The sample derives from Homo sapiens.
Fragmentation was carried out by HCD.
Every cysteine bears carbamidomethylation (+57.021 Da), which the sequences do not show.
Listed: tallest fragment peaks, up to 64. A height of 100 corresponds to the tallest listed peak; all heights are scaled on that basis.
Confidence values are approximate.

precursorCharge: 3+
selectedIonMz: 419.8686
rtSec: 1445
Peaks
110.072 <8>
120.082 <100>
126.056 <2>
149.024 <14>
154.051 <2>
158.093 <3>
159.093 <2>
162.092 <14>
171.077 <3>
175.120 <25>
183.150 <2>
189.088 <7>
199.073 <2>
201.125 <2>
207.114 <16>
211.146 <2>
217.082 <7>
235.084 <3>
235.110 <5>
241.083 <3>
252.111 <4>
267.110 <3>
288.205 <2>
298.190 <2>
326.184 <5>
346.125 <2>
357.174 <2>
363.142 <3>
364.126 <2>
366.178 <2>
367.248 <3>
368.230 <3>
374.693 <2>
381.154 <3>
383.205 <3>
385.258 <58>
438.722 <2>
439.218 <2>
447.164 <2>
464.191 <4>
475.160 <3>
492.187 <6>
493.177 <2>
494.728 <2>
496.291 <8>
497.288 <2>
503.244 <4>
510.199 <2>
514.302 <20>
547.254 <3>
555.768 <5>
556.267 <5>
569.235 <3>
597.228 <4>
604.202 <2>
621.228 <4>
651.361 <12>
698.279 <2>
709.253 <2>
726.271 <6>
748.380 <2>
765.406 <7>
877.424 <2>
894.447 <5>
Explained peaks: 175.120: y1 +R | 288.205: y2 +L | 385.258: y3 +P | 514.302: y4 +E | 651.361: y5 +H | 326.184: y5++ | 765.406: y6 +N | 383.205: y6++ | 894.447: y7 +E | 555.768: y9++ +SE | 235.110: b2 +FS | 158.093: y1-NH3 | 367.248: y3-H2O | 368.230: y3-NH3 | 496.291: y4-H2O | 748.380: y6-NH3 | 374.693: y6-NH3++ | 877.424: y7-NH3 | 438.722: y7-H2O++ | 439.218: y7-NH3++ | 503.244: y8-H2O++ | 547.254: y9-NH3++ | 207.114: a2 | 183.150: internal PL-CO | 189.088: internal SE-CO | 199.073: internal SE-H2O | 211.146: internal PL | 217.082: internal SE | 252.111: internal NH | 267.110: internal HE | 346.125: internal SEE | 363.142: internal ENH-H2O | 381.154: internal ENH | 510.199: internal EENH | 110.072: immonium H | 120.082: immonium F | 556.267: y9++ isotope
What it could be:
1) FSEENHEPLR	confident, 99%
Modifications: none
Molecular formula: C54H80N16O19
Theoretical neutral mass: 1256.5786 Da
Precursor mass error: +4.3 ppm
Explained intensity: 78%
Backbone bonds with an ion: 9 of 9
Observed mass: 1256.584 Da